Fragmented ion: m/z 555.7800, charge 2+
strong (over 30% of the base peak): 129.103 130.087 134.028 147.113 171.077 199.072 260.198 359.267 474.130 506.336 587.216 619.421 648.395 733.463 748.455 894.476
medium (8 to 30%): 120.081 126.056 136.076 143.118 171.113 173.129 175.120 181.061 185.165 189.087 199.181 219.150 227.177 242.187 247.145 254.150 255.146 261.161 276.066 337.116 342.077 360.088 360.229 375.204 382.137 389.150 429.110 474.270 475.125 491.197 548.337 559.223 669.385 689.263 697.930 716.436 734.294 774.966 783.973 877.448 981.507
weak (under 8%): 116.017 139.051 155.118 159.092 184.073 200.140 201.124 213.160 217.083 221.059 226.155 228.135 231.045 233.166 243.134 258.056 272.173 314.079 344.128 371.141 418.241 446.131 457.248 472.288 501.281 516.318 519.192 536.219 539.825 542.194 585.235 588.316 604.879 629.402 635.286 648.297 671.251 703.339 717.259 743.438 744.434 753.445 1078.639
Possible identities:
1. ESC[+57.0215]N[+0.9840]LFVLK - very high, 99%
Modifications: carbamidomethylation on C3 and deamidation on N4
Formula: C49H79N11O16S
Theoretical neutral mass: 1109.5427 Da
Intensity explained: 43%
From protein: 72 kDa type IV collagenase (MMP2, P08253)
Residues: 63-71
Ion assignments: 120.081 is immonium F; 129.103 is y_1-H2O; 130.087 is y_1-NH3; 147.113 is y_1; 189.087 is a_2; 199.072 is b_2-H2O; 217.083 is b_2; 242.187 is y_2-H2O; 260.198 is y_2; 359.267 is y_3; 360.229 is internal-LFV; 389.150 is internal-C[+57.0215]N[+0.9840]L; 474.130 is b_4-H2O; 506.336 is y_4; 536.219 is internal-C[+57.0215]N[+0.9840]LF; 587.216 is b_5-H2O; 619.421 is y_5; 877.448 is y_7-NH3; 894.476 is y_7; 981.507 is y_8

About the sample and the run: Biological source: Homo sapiens. Digest: trypsin. Fragmentation = HCD.